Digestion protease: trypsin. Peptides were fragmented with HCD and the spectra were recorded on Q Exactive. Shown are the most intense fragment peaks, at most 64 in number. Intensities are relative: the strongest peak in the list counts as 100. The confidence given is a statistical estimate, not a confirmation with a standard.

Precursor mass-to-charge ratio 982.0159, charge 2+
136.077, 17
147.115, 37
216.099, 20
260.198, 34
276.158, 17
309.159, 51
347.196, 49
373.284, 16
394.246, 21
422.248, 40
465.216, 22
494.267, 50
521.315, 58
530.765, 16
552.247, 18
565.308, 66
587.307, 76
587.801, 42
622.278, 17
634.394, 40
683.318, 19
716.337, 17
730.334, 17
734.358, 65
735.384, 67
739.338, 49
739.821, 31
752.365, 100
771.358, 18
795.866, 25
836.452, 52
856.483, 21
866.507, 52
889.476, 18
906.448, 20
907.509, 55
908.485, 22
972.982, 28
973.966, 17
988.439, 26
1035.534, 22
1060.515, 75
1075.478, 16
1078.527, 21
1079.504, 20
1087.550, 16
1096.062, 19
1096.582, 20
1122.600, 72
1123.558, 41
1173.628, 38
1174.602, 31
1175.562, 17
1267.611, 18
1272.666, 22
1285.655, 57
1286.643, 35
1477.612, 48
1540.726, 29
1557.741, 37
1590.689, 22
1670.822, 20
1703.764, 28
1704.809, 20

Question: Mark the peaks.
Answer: 1122.600: y9, 1477.612: b13, 147.115: y1, 260.198: y2, 972.982: precursor-H2O++, 988.439: b9, 795.866: b14++, 1590.689: b14, 683.318: b6, 622.278: b11-H2O++, 373.284: y3, 1075.478: b10

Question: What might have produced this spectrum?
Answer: RPEGQDSAFSWTDLLLK
Chance of being right: 0.99
Could also be: -

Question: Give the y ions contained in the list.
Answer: y1, y2, y3 and y9.

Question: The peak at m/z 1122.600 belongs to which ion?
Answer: m/z 1122.600 is assigned as y9, that is, the last 9 residues (FSWTDLLLK), charge 1+.

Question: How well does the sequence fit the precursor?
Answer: m/z (calc) = 981.9996; error = +16.6 ppm.